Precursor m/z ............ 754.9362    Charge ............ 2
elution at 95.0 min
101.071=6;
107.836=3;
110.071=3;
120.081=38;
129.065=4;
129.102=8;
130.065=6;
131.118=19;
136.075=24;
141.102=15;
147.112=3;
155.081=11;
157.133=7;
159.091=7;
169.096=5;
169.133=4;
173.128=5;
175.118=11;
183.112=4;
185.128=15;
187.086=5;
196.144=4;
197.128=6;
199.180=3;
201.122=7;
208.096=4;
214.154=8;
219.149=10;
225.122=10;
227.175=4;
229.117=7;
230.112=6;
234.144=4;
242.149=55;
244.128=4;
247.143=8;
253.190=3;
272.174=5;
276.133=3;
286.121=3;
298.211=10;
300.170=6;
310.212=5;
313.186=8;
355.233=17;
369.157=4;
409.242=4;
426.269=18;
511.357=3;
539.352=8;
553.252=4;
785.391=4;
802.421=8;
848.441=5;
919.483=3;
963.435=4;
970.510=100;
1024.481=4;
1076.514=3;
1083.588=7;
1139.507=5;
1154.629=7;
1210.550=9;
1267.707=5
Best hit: LQIALPAPGMTQLR, 90%
Modified residues: none | Formula: C67H117N19O18S | Calculated mass: 1507.8545 Da | Intensity explained: 58% | Cleavages seen: 6 of 13 | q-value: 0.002 | Measured neutral mass: 1507.858 Da | Residues whose order the peaks leave open: L1-Q2, P6-A7, P8-L13
Fragment annotation: y(1) 175.118, y(7) 802.421, y(9) 970.510, y(10) 1083.588, y(11) 1154.629, y(12) 1267.707, b(2) 242.149, b(3) 355.233, b(4) 426.269, b(5) 539.352, y(7)-17 785.391, b(2)-17 225.122, b(4)-17 409.242, a(2) 214.154, a(5) 511.357, int PA-28 141.102, int PG 155.081, int IA-28 157.133, int PA 169.096, int IA 185.128, int TQ 230.112, int PGM 286.121, int IAL 298.211, int QIA 313.186, imm Q 101.071

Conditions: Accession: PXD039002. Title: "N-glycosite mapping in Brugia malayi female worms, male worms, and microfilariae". Source species: Brugia malayi. Conditions of this sample: material: microfilariae; time: microfilariae; treatment: PNGase F deglycosylation in 18O water; extract: total tryptic peptides (no enrichment). Digestion enzyme: trypsin. Acquired on Q Exactive with HCD.